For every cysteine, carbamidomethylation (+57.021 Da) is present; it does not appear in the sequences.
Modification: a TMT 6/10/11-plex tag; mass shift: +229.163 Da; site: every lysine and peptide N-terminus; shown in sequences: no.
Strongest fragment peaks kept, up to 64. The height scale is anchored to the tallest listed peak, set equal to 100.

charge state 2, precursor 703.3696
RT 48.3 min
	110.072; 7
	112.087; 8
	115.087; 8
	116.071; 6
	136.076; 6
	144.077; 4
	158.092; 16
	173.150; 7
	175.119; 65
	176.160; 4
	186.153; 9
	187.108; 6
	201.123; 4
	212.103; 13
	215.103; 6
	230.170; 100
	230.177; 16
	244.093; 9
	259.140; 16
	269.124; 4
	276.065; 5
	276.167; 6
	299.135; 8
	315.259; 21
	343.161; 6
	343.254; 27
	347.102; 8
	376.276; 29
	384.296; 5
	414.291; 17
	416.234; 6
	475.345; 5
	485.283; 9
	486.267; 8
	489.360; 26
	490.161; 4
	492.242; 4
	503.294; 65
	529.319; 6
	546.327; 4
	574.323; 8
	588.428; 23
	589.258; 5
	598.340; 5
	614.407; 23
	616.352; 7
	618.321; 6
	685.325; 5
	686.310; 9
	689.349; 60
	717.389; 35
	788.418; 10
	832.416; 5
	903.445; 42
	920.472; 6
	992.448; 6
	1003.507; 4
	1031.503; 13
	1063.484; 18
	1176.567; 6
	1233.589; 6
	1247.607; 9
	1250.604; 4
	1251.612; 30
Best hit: LACDVDQVTR
Confidence in the match: firm
Modified residues: only the fixed ones
Theoretical neutral mass: 1404.7234 Da
Mass error: +0.9 ppm
Protein match: DNA-dependent protein kinase catalytic subunit (PRKDC, P78527)
Position in protein: 972-981
Measured neutral mass: 1404.725 Da
Stretches of unproven order: none
Fragment annotation:
ion	m/z
immonium R-NH3	112.087
y1-NH3	158.092
y1	175.119
int(DV-CO)	187.108
int(VT)	201.123
int(DV)	215.103
cleaved tag	230.170
int(DQ)	244.093
y2-NH3	259.140
int(CD)	276.065
y2	276.167
a1	315.259
int(VDQ)	343.161
b1	343.254
int(ACD)	347.102
b2	414.291
y4-H2O	485.283
y4-NH3	486.267
int(CDVD)	490.161
y4	503.294
a3	546.327
b3	574.323
y5	618.321
b4	689.349
y6	717.389
b5	788.418
y7	832.416
b6	903.445
y8	992.448
a7	1003.507
b7	1031.503
y9	1063.484

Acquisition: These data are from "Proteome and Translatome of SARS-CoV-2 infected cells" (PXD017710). The material is from Homo sapiens. The sample: run type: fraction series; material: cells; fraction: 2. Digested with trypsin. Acquired on Q Exactive HF with HCD.